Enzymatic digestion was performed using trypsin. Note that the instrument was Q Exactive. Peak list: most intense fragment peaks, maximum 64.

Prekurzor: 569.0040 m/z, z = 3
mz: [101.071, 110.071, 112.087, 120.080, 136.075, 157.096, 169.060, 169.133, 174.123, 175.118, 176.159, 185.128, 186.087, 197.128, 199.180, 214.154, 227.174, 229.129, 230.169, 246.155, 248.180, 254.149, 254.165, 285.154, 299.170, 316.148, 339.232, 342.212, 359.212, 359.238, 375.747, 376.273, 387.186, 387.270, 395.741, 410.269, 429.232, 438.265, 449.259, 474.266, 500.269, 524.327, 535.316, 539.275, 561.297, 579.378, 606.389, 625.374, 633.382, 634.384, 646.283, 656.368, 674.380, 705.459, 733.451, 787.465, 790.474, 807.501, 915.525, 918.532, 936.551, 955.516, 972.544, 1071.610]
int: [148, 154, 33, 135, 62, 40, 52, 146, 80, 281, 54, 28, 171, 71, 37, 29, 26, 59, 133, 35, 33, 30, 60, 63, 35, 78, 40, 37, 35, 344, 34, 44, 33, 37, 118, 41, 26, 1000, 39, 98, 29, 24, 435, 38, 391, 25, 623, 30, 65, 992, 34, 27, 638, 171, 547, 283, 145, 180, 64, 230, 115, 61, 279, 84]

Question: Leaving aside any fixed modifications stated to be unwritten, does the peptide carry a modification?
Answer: Yes: a TMT 6/10/11-plex tag on the N-terminus.

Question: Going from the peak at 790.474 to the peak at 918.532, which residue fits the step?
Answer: The gap is 128.058, which matches glutamine (Q), residue mass 128.059.

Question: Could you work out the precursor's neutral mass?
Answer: 1703.990 Da. Working: subtract the proton mass 1.00728 from the m/z, then multiply by 3.

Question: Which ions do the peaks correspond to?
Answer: 175.118 = y1; 246.155 = y2; 359.238 = y3; 474.266 = y4; 561.297 = y5; 674.380 = y6; 787.465 = y7; 915.525 = y8; 972.544 = y9; 1071.610 = y10; 438.265 = b2; 535.316 = b3; 634.384 = b4; 733.451 = b5; 790.474 = b6; 395.741 = b6^2+; 918.532 = b7; 229.129 = y2-NH3; 342.212 = y3-NH3; 656.368 = y6-H2O; 449.259 = y8-H2O^2+; 955.516 = y9-NH3; 339.232 = a1; 410.269 = a2; 606.389 = a4; 705.459 = a5; 157.096 = int(VG); 169.133 = int(PV-CO); 185.128 = int(LA); 186.087 = int(GQ); 197.128 = int(PV); 199.180 = int(IL-CO); 227.174 = int(IL); 285.154 = int(VGQ); 299.170 = int(GQI); 316.148 = int(LSD); 387.186 = int(SDLA); 429.232 = int(ILSD); 101.071 = immonium Q; 110.071 = immonium H; 112.087 = immonium R-NH3; 230.169 = cleaved tag

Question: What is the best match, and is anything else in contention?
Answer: (tmt)-HAPVVGQILSDLAR
How sure: confident

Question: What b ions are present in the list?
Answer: b2, b3, b4, b5, b6 and b7.

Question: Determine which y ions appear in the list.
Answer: y1, y2, y3, y4, y5, y6, y7, y8, y9 and y10.